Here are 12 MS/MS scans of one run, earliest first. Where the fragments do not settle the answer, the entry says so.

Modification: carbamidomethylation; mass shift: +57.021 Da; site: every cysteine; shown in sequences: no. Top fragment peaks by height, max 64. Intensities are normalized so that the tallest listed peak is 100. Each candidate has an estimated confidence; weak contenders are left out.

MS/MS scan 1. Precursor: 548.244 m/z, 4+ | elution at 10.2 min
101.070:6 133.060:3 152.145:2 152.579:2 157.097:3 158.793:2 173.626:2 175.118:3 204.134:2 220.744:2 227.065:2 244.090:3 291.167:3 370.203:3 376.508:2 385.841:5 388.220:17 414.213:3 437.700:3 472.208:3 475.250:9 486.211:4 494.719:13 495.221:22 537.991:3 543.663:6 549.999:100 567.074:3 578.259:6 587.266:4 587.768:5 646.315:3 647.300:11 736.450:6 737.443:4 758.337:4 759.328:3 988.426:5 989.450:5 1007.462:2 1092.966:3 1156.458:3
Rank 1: GGQAHHGTQNPSQDQGN(deam)SPSGK
P(correct): 0.70
Competing matches: GGQAHHGTQNPSQ(deam)DQGNSPSGK (confidence 0.10); GGQAHHGTQNPSQDQ(deam)GNSPSGK (confidence 0.10)
The doubt is over which residue is modified.
Fragment matches, assuming the first:
- y(2), 204.13
- y(3), 291.17
- y(4), 388.22
- y(5), 475.25
- y(7), 647.30
- b(9)^2, 437.70
- b(10), 988.43
- b(10)^2, 494.72
- y(4)-18, 370.20
- y(8)-17, 758.34
- b(10)-17^2, 486.21
- b(12)-17^2, 578.26
- Imm-Q, 101.07

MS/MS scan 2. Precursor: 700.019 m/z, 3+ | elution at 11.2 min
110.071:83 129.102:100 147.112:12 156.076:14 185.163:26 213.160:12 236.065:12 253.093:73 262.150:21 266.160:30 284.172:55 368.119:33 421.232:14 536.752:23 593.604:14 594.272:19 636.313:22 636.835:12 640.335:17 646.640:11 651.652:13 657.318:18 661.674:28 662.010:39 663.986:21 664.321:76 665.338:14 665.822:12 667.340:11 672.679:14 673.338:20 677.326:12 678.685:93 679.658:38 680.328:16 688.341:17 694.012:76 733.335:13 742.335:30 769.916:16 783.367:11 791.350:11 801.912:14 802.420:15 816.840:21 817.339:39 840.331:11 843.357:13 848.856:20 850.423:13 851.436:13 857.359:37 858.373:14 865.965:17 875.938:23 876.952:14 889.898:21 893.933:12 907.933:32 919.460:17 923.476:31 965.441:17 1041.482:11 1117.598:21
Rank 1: DHDKSKGH(ox)FHM(ox)IVIHHK
P(correct): 0.20
Competing matches: DHDKSKGHFH(ox)M(ox)IVIHHK (confidence 0.20)
The doubt is over which residue is modified.
Fragment matches, assuming the first:
- y(1), 147.11
- y(2), 284.17
- y(3), 421.23
- y(13)^2, 801.91
- y(14)^2, 865.97
- y(15)^2, 923.48
- y(16)^3, 661.67
- b(2), 253.09
- b(3), 368.12
- b(12)^2, 733.34
- b(15)^2, 907.93
- y(1)-18, 129.10
- y(2)-18, 266.16
- y(13)-64^2, 769.92
- b(10)-18^2, 594.27
- parent-64^3, 678.69
- parent-18^3, 694.01
- Imm-H, 110.07
- y(16)^3 isotope, 662.01
- y(13)^2 isotope, 802.42

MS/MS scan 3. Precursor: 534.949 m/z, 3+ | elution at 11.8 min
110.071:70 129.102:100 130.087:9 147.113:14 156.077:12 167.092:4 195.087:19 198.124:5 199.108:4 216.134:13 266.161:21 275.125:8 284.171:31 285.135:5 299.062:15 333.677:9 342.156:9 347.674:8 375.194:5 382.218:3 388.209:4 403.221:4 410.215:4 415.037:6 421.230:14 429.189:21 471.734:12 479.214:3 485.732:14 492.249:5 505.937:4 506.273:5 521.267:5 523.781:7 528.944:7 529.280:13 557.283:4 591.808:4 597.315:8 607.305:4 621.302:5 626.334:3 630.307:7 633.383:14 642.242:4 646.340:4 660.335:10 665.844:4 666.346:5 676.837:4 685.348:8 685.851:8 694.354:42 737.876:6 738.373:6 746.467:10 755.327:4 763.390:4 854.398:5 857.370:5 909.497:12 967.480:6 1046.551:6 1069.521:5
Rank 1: SKGHFHM(diox)IVIHHK
P(correct): 0.90
Fragment matches:
- y(1), 147.11
- y(2), 284.17
- y(3), 421.23
- y(5), 633.38
- y(6), 746.47
- y(7), 909.50
- y(8), 1046.55
- y(8)^2, 523.78
- y(9)^2, 597.32
- y(10)^2, 665.84
- y(12)^3, 505.94
- b(2), 216.13
- b(4), 410.22
- b(5), 557.28
- b(6)^2, 347.67
- b(7), 857.37
- b(7)^2, 429.19
- b(8)^2, 485.73
- b(9), 1069.52
- b(10)^2, 591.81
- b(11)^2, 660.34
- y(1)-18, 129.10
- y(1)-17, 130.09
- y(2)-18, 266.16
- y(3)-18, 403.22
- b(2)-18, 198.12
- b(2)-17, 199.11
- a(4), 382.22
- parent-18^3, 528.94
- internal GH-28, 167.09
- internal GH, 195.09
- internal HH, 275.13
- internal HF, 285.14
- internal GHF, 342.16
- internal IHH, 388.21
- internal GHFH, 479.21
- Imm-H, 110.07
- y(12)^3 isotope, 506.27
- parent-18^3 isotope, 529.28
- y(10)^2 isotope, 666.35

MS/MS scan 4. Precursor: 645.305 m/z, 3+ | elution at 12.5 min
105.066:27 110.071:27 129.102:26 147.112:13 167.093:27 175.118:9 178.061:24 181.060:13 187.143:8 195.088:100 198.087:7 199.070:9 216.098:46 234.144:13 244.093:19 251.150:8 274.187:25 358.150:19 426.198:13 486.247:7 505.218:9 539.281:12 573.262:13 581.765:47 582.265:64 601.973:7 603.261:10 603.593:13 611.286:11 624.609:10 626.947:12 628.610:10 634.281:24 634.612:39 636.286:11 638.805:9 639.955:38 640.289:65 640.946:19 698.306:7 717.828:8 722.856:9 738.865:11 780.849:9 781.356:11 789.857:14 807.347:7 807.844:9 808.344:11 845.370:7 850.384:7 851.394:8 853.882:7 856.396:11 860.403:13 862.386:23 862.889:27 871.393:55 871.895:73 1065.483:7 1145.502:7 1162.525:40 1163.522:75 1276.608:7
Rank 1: SQNQVTIPSQ(deam)DQEHGHK
P(correct): 0.50
Competing matches: SQNQVTIPSQDQ(deam)EHGHK (confidence 0.05)
The doubt is over which residue is modified.
Fragment matches, assuming the first:
- y(1), 147.11
- y(7), 850.38
- y(10), 1163.52
- y(10)^2, 582.27
- y(11), 1276.61
- y(11)^2, 638.81
- y(13)^2, 738.87
- b(2), 216.10
- y(1)-18, 129.10
- y(10)-18, 1145.50
- y(10)-18^2, 573.26
- y(15)-17^2, 851.39
- b(2)-18, 198.09
- b(2)-17, 199.07
- Imm-H, 110.07

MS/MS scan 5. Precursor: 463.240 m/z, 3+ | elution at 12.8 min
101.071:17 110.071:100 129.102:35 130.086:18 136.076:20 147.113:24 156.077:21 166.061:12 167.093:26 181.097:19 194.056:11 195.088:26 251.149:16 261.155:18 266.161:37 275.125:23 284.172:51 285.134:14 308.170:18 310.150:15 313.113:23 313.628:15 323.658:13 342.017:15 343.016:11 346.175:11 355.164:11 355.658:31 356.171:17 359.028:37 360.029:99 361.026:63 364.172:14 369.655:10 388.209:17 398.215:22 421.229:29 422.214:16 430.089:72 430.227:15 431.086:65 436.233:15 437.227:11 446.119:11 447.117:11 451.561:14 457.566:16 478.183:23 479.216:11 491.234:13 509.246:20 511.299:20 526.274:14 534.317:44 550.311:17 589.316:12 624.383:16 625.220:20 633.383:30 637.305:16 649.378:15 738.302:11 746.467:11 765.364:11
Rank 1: GH(ox)FHM(ox)IVIHHK
P(correct): 0.45
Competing matches: GHFH(ox)M(ox)IVIHHK (confidence 0.25)
The doubt is over which residue is modified.
Fragment matches, assuming the first:
- y(1), 147.11
- y(2), 284.17
- y(3), 421.23
- y(4), 534.32
- y(5), 633.38
- y(6), 746.47
- y(9)^2, 589.32
- y(1)-18, 129.10
- y(1)-17, 130.09
- y(2)-18, 266.16
- parent-17^3, 457.57
- internal IHH, 388.21
- Imm-H, 110.07

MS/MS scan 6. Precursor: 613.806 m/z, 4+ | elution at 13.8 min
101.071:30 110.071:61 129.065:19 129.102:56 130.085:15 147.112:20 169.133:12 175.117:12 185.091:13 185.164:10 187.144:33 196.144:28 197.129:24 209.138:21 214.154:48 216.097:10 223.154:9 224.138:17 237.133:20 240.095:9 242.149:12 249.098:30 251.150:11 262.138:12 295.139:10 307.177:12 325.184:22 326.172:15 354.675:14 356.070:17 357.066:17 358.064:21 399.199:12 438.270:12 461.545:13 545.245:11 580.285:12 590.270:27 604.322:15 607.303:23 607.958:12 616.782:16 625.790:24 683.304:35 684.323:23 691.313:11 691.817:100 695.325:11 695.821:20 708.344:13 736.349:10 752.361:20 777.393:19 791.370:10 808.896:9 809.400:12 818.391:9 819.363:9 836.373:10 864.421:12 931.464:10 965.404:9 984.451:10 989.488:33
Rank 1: QHLGGSQQLLN(deam)YKQEGRDHDK
P(correct): 0.80
Fragment matches:
- y(1), 147.11
- y(2), 262.14
- y(3), 399.20
- y(8), 984.45
- y(11)^2, 695.82
- y(12)^2, 752.36
- b(6), 580.29
- b(7), 708.34
- b(7)^2, 354.68
- y(1)-18, 129.10
- y(1)-17, 130.09
- y(14)-17^2, 864.42
- b(2)-17, 249.10
- b(7)-17, 691.31
- b(8)-18, 818.39
- a(1), 101.07
- Imm-H, 110.07

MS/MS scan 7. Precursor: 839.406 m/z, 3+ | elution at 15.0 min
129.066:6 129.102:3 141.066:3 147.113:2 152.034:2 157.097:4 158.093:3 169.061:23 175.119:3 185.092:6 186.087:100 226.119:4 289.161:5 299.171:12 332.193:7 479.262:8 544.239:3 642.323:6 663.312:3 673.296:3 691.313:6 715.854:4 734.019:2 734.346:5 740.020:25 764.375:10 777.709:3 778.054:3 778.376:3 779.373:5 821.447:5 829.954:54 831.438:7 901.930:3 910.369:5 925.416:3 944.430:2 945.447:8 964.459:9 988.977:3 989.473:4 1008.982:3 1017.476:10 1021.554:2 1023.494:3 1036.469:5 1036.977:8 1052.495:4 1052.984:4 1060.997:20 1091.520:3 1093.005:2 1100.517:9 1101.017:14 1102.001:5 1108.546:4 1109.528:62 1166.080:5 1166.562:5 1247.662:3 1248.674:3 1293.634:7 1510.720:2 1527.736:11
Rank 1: no confident match

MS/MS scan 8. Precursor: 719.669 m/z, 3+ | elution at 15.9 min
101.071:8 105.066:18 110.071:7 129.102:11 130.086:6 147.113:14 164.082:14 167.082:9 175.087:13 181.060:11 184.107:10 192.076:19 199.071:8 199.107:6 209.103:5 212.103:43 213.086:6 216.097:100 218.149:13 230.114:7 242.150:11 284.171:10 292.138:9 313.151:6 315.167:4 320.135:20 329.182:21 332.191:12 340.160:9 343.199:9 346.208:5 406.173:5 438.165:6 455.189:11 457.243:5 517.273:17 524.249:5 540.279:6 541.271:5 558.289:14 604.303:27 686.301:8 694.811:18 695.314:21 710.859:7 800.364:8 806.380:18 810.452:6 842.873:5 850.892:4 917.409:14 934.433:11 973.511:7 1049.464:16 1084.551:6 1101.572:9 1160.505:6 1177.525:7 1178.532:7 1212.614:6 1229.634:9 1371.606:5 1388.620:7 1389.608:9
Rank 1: SQIQTPNPNQDQW(ox)SGQNAK
P(correct): 0.90
Fragment matches:
- y(1), 147.11
- y(2), 218.15
- y(3), 332.19
- y(5), 517.27
- y(6), 604.30
- y(7), 806.38
- y(8), 934.43
- y(9), 1049.46
- y(10), 1177.53
- y(12), 1388.62
- y(12)^2, 694.81
- y(14)^2, 800.36
- y(15)^2, 850.89
- b(2), 216.10
- b(3), 329.18
- b(4), 457.24
- b(5), 558.29
- y(1)-18, 129.10
- y(1)-17, 130.09
- y(3)-17, 315.17
- y(8)-17, 917.41
- y(10)-17, 1160.51
- y(12)-17, 1371.61
- y(12)-17^2, 686.30
- b(2)-17, 199.07
- b(5)-18, 540.28
- internal PN-28, 184.11
- internal TP, 199.11
- internal PN, 212.10
- internal QT, 230.11
- internal QI, 242.15
- internal TPN, 313.15
- internal PNQ, 340.16
- internal IQT, 343.20
- internal PNQD, 455.19
- Imm-Q, 101.07
- y(12)^2 isotope, 695.31
- y(10) isotope, 1178.53

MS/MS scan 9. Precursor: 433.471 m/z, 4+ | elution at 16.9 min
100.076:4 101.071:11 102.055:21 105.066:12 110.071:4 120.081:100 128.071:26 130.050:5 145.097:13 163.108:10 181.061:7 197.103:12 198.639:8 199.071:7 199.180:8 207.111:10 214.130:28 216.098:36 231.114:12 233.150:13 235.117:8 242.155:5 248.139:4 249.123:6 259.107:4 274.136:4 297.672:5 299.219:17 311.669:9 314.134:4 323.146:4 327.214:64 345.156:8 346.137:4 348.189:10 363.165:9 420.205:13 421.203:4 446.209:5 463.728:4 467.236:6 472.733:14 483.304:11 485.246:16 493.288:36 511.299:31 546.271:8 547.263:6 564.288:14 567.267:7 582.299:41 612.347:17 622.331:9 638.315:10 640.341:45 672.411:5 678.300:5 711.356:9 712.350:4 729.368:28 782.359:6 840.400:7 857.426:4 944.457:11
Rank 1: none found

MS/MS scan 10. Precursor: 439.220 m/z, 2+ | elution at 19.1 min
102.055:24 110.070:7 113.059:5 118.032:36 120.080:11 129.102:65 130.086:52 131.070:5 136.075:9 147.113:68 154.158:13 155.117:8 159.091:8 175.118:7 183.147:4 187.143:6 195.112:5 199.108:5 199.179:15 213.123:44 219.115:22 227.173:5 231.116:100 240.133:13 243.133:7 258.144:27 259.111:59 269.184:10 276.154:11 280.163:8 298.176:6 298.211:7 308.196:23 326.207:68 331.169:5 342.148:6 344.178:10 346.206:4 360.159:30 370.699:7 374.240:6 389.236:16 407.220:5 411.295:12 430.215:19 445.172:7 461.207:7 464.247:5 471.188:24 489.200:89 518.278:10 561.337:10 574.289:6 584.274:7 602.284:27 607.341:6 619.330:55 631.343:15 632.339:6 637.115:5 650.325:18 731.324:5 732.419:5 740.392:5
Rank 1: MVEELEK
P(correct): 0.90
Fragment matches:
- y(1), 147.11
- y(2), 276.15
- y(3), 389.24
- y(4), 518.28
- b(2), 231.12
- b(3), 360.16
- b(4), 489.20
- b(5), 602.28
- b(6), 731.32
- y(1)-18, 129.10
- y(1)-17, 130.09
- y(2)-18, 258.14
- b(3)-18, 342.15
- b(4)-18, 471.19
- b(5)-18, 584.27
- a(4), 461.21
- a(5), 574.29
- parent-18^2, 430.22
- internal EL, 243.13
- Imm-E, 102.06

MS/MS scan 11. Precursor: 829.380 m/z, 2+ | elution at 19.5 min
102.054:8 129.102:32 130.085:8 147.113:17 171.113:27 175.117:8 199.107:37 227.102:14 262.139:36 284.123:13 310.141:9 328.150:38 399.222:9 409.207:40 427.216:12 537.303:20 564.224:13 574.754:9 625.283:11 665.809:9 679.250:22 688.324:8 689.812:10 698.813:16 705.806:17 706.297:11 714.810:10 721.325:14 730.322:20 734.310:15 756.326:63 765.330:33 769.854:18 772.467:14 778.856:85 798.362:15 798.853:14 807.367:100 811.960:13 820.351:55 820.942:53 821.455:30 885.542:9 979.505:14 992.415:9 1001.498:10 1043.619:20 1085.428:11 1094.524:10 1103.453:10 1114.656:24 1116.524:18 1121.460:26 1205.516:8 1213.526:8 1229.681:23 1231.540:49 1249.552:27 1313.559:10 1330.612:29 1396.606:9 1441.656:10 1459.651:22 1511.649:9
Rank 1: no confident match

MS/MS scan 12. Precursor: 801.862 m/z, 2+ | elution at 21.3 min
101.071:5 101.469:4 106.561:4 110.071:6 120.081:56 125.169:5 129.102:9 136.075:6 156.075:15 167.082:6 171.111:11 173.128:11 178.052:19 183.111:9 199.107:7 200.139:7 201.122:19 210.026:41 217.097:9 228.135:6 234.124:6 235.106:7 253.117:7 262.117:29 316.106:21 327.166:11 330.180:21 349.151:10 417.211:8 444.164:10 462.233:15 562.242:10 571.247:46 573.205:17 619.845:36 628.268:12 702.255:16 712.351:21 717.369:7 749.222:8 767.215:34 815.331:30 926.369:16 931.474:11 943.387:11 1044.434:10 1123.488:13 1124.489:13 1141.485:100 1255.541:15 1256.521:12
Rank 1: LSFNPTQLEEQCH
P(correct): 0.99
Fragment matches:
- y(1), 156.08
- y(2), 316.11
- y(3), 444.16
- y(4), 573.21
- y(6), 815.33
- y(7), 943.39
- y(8), 1044.43
- y(9), 1141.49
- y(9)^2, 571.25
- y(10), 1255.54
- y(10)^2, 628.27
- b(2), 201.12
- b(4), 462.23
- y(7)-17, 926.37
- y(9)-18, 1123.49
- y(9)-18^2, 562.24
- b(2)-18, 183.11
- b(3)-18, 330.18
- a(2), 173.13
- internal PT-28, 171.11
- internal PT, 199.11
- internal SF-18, 217.10
- internal FN-28, 234.12
- internal SF, 235.11
- internal FN, 262.12
- internal PTQ, 327.17
- internal SFN, 349.15
- Imm-Q, 101.07
- Imm-H, 110.07
- Imm-F, 120.08
- y(9)-18 isotope, 1124.49

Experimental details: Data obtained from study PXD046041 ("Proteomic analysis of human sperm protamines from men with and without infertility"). Species of origin: Homo sapiens. Sample conditions: material: sperm; extract: acid-extracted protamines, gel bands of protamine 1 and 2. Enzyme: trypsin. Instrument for these spectra: Orbitrap Fusion Lumos.